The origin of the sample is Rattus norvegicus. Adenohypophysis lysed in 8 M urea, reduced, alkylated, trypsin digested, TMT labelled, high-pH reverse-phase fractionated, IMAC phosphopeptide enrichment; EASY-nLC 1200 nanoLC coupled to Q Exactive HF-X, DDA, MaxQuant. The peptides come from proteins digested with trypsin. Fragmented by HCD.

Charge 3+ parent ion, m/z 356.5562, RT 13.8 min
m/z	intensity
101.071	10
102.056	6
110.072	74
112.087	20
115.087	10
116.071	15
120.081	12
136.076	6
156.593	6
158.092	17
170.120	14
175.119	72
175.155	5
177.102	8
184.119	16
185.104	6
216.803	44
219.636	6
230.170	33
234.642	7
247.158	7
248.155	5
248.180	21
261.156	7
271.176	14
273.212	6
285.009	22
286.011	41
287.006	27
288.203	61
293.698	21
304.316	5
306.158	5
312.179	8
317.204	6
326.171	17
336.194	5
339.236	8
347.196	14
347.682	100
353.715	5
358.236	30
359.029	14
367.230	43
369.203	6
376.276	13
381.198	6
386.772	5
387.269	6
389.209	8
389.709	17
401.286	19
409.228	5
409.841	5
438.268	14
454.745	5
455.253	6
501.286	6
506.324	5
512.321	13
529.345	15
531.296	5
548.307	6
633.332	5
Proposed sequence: [TMT6plex]-HATQILR - 99%
Modified residues: a TMT 6/10/11-plex tag on the N-terminus
Calculated mass: 1066.6450 Da
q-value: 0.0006
Source protein: Rho guanine nucleotide exchange factor 11 (Arhgef11, F1LQS9)
Measured neutral mass: 1066.647 Da
Identified fragments: 101.07 [imm. Q], 110.07 [imm. H], 112.09 [imm. R-NH3], 158.09 [y1-NH3], 175.12 [y1], 184.12 [b1(2+)], 219.64 [b2(2+)], 230.17 [intact tag], 261.16 [b3-H2O(2+)], 271.18 [y2-NH3], 288.20 [y2], 339.24 [a1], 367.23 [b1], 401.29 [y3], 438.27 [b2], 512.32 [y4-NH3], 529.35 [y4]